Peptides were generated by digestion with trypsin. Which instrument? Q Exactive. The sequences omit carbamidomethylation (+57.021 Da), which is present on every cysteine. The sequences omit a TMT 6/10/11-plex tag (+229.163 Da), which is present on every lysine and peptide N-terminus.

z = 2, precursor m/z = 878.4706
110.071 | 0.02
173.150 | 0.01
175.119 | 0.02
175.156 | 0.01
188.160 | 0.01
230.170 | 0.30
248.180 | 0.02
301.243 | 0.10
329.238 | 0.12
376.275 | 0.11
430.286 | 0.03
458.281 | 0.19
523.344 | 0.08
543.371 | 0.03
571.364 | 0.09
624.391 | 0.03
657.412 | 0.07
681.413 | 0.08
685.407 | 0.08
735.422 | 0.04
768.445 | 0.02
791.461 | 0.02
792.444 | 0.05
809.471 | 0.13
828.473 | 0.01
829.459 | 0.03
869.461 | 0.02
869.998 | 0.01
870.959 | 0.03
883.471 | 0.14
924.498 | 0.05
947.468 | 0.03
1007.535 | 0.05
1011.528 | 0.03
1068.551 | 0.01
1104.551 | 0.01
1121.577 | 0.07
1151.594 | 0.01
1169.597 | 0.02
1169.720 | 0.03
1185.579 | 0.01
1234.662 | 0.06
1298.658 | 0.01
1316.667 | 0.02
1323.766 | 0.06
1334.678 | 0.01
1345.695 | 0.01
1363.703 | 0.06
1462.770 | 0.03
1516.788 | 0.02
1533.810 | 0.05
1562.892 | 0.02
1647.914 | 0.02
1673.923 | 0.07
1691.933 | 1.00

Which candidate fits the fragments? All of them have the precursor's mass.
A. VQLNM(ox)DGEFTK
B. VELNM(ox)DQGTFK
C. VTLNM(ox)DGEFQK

Candidate B: VELNM(ox)DQGTFK. Tally of matched b and y ions: 3 for A, 13 for B and 5 for C.

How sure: secure, 99%
Peak assignments: 376.275 (y1), 523.344 (y2), 624.391 (y3), 681.413 (y4), 809.471 (y5), 924.498 (y6), 1185.579 (y8), 1298.658 (y9), 329.238 (b1), 458.281 (b2), 571.364 (b3), 685.407 (b4), 947.468 (b6), 791.461 (y5-H2O), 792.444 (y5-NH3), 1007.535 (y7-CH4SO), 1121.577 (y8-CH4SO), 1234.662 (y9-CH4SO), 1363.703 (y10-CH4SO), 768.445 (b5-CH4SO), 883.471 (b6-CH4SO), 1011.528 (b7-CH4SO), 1068.551 (b8-CH4SO), 1169.597 (b9-CH4SO), 1316.667 (b10-CH4SO), 301.243 (a1), 430.286 (a2), 543.371 (a3), 657.412 (a4), 869.461 (precursor-H2O 2+), 230.170 (intact tag)